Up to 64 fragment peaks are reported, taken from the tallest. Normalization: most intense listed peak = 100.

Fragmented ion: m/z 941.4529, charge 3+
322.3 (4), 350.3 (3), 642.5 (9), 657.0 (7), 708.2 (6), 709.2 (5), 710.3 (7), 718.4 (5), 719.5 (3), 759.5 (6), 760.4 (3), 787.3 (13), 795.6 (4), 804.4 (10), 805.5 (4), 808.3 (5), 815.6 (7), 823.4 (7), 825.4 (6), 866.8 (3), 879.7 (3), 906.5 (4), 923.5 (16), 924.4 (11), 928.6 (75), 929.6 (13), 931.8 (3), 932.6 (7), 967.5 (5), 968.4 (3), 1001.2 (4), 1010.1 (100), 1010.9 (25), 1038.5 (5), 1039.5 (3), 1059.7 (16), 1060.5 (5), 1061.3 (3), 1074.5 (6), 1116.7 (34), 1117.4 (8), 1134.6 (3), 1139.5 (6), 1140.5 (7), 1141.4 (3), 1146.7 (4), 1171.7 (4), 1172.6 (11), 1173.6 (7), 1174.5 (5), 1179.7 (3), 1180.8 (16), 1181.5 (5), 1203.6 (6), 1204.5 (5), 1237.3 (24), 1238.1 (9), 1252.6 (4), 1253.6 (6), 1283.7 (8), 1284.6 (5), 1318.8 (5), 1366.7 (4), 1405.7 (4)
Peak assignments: a2 (322.3), b2 (350.3), y11^2 (642.5), y7 (795.6), b6 (804.4), b6 iso1 (805.5), y14^2 (815.6), y16^2 (928.6), b7 (967.5), b7 iso1 (968.4), y17^2 (1010.1), y18^2 (1059.7), y19^2 (1116.7), y20^2 (1180.8), b20^2 (1203.6), y21^2 (1237.3), y11 (1283.7), y11 iso1 (1284.6), y22^2 (1318.8)
Candidate peptides:
- WYLQNVYPESQMPVEYHALGEIR, 90%
Calculated mass: 2821.3534 Da; Cleavages seen: 11 of 22; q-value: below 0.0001; Observed mass: 2821.337 Da

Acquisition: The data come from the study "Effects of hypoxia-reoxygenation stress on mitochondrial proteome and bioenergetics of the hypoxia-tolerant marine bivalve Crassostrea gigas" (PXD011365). The specimen is from Magallana gigas. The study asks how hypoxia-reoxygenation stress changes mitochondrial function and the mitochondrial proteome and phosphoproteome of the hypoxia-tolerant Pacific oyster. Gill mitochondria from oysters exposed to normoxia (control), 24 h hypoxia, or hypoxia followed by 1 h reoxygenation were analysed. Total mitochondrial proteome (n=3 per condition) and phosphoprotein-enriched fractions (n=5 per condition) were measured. Sample details: material: gill mitochondria; extract: phosphoprotein-enriched mitochondrial proteins. The protease used was trypsin. The fragment scans are low resolution (about ±0.5 m/z).